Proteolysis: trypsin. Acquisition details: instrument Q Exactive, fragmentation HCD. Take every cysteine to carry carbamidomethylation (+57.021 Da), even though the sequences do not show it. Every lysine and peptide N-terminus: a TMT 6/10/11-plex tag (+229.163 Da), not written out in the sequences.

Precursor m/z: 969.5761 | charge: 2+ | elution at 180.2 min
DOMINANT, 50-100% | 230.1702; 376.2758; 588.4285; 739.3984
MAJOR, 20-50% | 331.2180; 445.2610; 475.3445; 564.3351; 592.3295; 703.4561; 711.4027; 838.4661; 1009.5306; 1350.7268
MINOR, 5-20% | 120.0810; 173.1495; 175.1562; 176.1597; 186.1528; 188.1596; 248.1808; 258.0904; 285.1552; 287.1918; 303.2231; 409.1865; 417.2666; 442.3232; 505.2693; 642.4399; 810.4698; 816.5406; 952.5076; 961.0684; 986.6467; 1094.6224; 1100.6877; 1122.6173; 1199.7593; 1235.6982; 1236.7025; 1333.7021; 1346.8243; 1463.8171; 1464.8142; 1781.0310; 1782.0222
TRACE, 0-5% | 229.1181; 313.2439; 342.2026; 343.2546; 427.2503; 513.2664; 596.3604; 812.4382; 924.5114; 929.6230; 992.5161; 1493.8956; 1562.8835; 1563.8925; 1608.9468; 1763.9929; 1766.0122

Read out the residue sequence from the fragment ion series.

The neutral mass calculated from the precursor m/z 969.5761 and charge 2+ is 1937.138 Da.

From a start of water plus a proton (19.018), the y ions read from the C-terminal end:
y1 376.2758: +357.2580 = K(+229.16)
y2 475.3445: +99.0687 = V
y3 588.4285: +113.0840 = L/I
y4 703.4561: +115.0276 = D
y5 816.5406: +113.0845 = L/I
y6 929.6230: +113.0824 = L/I
y7 986.6467: +57.0237 = G
y8 1100.6877: +114.0410 = N
y9 1199.7593: +99.0716 = V
y10 1346.8243: +147.0650 = F
y11 1493.8956: +147.0713 = F
Difference between MH+ and the last y ion: 444.25 = a gap (could be N + T, or Q + S, after taking off the terminal +229.16, in either order)

From a start of one proton (1.007), the b ions read from the N-terminal end:
b1 331.2180: +330.2107 = T with the terminal +229.16
b2 445.2610: +114.0430 = N
b3 592.3295: +147.0685 = F
b4 739.3984: +147.0689 = F
b5 838.4661: +99.0677 = V
b6 952.5076: +114.0415 = N
b7 1009.5306: +57.0230 = G
b8 1122.6173: +113.0867 = L/I
b9 1235.6982: +113.0809 = L/I
b10 1350.7268: +115.0286 = D
b11 1463.8171: +113.0903 = L/I
b12 1562.8835: +99.0664 = V
From: last b ion; to: whole peptide (MH+ - H2O); difference: 357.25 = K(+229.16)

The assignment is TNFFVNGLLDLVK, and calculation gives its mass as 1937.139 Da. Note that the steps do not separate L from I.

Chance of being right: 0.99
Fragment annotation:
imm F	120.0810
internal-LD	229.1181
tag ion	230.1702
internal-NGL	285.1552
a1	303.2231
b1	331.2180
internal-LLD	342.2026
y1	376.2758
internal-NFF	409.1865
a2	417.2666
b2-H2O	427.2503
b2	445.2610
y2	475.3445
a3	564.3351
y3	588.4285
b3	592.3295
y4	703.4561
a4	711.4027
b4	739.3984
a5	810.4698
y5	816.5406
b5	838.4661
a6	924.5114
y6	929.6230
b6	952.5076
p-NH3^2	961.0684
y7	986.6467
b7	1009.5306
a8	1094.6224
y8	1100.6877
b8	1122.6173
y9	1199.7593
b9	1235.6982
b9 iso1	1236.7025
b10-NH3	1333.7021
y10	1346.8243
b10	1350.7268
b11	1463.8171
b11 iso1	1464.8142
y11	1493.8956
b12	1562.8835
b12 iso1	1563.8925